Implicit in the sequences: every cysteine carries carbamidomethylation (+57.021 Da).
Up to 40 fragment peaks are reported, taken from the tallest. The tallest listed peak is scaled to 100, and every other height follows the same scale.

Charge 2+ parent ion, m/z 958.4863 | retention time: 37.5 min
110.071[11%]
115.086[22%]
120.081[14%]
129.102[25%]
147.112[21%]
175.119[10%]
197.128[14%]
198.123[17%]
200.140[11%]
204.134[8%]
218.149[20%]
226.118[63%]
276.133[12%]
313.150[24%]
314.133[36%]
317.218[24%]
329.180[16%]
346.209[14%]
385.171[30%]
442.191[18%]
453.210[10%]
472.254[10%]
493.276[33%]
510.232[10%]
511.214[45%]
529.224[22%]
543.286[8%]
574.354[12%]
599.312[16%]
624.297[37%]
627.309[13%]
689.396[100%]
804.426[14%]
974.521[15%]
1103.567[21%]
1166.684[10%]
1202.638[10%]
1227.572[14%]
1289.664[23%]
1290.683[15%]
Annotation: 689.40: y6, 226.12: b2, 511.21: b6-NH3, 493.28: y4, 129.10: y1-H2O, 313.15: b3, 1289.66: y12, 147.11: y1, 1103.57: y10, 218.15: y2, 198.12: a2, 329.18: y3-NH3, 599.31: a7, 974.52: y9, 120.08: imm F, 197.13: internal PV, 804.43: y7, 346.21: y3, 1227.57: b13, 627.31: b7, 276.13: internal FQ, 200.14: y2-H2O, 472.25: internal PVFQ, 510.23: b6-H2O, 453.21: b5-H2O, 1202.64: y11, 543.29: y10-H2O^2+
Suggested sequence: PQSGTGVSVEAVDPVFQAK
Confidence in the match: 0.99
Modified residues: none | Share of listed intensity explained: 70% | Backbone bonds with an ion: 12 of 18 | Order taken from the database: P1-Q2, G4-V7, A11-V12, P14-V15

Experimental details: Species sampled: Homo sapiens. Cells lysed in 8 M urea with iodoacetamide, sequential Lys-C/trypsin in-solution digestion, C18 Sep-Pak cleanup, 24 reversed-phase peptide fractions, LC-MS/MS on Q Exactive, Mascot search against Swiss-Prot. Conditions of this sample: run type: fraction series; strain: MHCC97H; material: cells; health: hepatocellular carcinoma; method: Q Exactive, data-dependent LC-MS/MS. Ion dissociation was performed by HCD.